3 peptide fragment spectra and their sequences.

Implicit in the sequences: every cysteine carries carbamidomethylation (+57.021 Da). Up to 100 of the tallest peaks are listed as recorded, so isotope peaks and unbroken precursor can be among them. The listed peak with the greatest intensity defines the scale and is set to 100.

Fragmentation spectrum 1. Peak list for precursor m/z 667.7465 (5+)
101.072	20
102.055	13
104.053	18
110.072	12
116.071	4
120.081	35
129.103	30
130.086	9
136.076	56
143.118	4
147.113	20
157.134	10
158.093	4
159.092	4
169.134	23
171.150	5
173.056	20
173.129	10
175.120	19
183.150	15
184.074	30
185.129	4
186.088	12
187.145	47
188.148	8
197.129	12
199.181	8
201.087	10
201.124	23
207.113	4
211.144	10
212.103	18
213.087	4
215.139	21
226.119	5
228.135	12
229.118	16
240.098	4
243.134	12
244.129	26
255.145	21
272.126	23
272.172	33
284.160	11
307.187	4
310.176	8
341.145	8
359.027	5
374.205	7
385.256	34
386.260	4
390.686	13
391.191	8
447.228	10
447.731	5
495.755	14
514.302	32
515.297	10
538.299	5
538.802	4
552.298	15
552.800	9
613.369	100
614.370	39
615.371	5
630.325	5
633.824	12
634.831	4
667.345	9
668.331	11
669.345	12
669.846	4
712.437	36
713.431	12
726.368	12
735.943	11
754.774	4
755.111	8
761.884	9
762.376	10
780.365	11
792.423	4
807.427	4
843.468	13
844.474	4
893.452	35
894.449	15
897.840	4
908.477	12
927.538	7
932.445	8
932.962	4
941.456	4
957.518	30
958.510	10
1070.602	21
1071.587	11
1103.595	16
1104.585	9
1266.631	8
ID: DGVPVSPFHDIPLYANAEQTILNMVVEIPR - fairly confident, 90%
Mods: none | Formula: C151H236N38O45S | Precursor error: -3.2 ppm | Bonds covered: 11 of 29
Fragment annotation:
101.072	imm Q
102.055	imm E
104.053	imm M
110.072	imm H
120.081	imm F
136.076	imm Y
158.093	y(1)-NH3+
169.134	int(VP-CO)
173.056	b(2)+
175.120	y(1)+
183.150	int(IP-CO)
186.088	int(AN)
187.145	int(TI-CO)
188.148	int(TI-CO) M+1
197.129	int(VP)
201.087	int(AE)
201.124	int(DI-CO)
211.144	int(IP)
215.139	int(TI)
228.135	int(LN)
229.118	int(DI)
243.134	int(EI)
244.129	a(3)+
255.145	y(2)-NH3+
272.126	b(3)+
272.172	y(2)+
284.160	int(PVS)
307.187	y(5)++
374.205	int(PLY)
385.256	y(3)+
386.260	y(3)+ M+1
514.302	y(4)+
613.369	y(5)+
614.370	y(5)+ M+1
615.371	y(5)+ M+2
630.325	int(PLYANA)
712.437	y(6)+
843.468	y(7)+
844.474	y(7)+ M+1
957.518	y(8)+
1070.602	y(9)+

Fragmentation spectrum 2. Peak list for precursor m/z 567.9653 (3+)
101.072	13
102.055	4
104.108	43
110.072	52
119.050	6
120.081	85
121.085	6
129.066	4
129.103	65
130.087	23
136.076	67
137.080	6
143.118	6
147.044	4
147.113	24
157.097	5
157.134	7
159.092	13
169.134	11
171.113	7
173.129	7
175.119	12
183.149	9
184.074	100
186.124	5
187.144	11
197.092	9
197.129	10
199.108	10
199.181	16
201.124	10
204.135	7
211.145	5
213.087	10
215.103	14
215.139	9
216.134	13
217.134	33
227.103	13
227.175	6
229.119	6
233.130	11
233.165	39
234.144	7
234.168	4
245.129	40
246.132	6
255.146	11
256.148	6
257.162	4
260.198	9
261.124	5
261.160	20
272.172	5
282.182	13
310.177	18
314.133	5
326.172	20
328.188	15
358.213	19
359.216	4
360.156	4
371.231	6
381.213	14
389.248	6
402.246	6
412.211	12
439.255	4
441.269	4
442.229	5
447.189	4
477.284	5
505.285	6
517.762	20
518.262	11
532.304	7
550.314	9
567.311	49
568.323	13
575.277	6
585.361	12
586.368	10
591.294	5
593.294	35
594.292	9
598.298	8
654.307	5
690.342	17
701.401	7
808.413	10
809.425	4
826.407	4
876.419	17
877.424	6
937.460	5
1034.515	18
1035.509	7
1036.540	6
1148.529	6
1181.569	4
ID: [Acetyl]-ATLILGSQWGDEGKGK - fairly confident, 90%
Mods: acetylation on the N-terminus | Formula: C75H120N20O25 | Precursor error: +0.4 ppm | Bonds covered: 9 of 15
Fragment annotation:
101.072	imm Q
102.055	imm E
129.103	y(1)-H2O+
130.087	y(1)-NH3+
147.113	y(1)+
159.092	imm W
186.124	y(2)-H2O+
197.092	b(2)-H2O+
204.135	y(2)+
215.103	b(2)+
310.177	b(3)-H2O+
328.188	b(3)+
389.248	y(4)+
441.269	b(4)+
690.342	y(7)+
876.419	y(8)+
877.424	y(8)+ M+1
1148.529	y(11)+

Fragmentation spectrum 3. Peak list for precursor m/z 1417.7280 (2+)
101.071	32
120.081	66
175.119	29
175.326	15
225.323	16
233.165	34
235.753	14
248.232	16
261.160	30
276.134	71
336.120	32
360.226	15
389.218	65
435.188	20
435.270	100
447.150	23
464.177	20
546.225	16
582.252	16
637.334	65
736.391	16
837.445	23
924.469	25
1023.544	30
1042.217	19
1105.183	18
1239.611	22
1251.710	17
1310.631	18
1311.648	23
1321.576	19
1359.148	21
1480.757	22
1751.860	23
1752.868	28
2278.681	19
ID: IFQYGDVFLGLTGLATDVSTVSDLFR - fairly confident, 90%
Mods: none | Formula: C131H200N30O40 | Precursor error: -4.4 ppm | Bonds covered: 12 of 25
Fragment annotation:
101.071	imm Q
120.081	imm F
175.119	y(1)+
233.165	a(2)+
261.160	b(2)+
276.134	int(FQ)
336.120	int(YGD)
360.226	int(VFL)
389.218	b(3)+
435.188	int(YGDV)
435.270	y(3)+
464.177	int(QYGD)
637.334	y(5)+
736.391	y(6)+
837.445	y(7)+
924.469	y(8)+
1023.544	y(9)+
1239.611	y(11)+
1310.631	y(12)+
1480.757	y(14)+

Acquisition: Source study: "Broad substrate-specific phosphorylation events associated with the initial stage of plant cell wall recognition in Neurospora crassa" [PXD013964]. organism=Neurospora crassa. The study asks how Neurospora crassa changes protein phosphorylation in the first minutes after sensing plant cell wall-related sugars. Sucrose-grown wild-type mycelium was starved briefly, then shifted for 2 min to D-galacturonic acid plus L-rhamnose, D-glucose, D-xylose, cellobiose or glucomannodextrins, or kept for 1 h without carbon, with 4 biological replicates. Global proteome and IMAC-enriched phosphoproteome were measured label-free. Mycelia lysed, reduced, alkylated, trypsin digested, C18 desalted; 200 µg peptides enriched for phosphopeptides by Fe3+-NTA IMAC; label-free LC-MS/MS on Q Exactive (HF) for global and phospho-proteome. Recorded for this sample: strain: FGSC 2489; genotype: wild type; medium: Vogel's salts, pre-grown on 2% sucrose; treatment: D-galacturonic acid + L-rhamnose; dose: 1 mM each; time: 2 minute. For digestion, trypsin was used.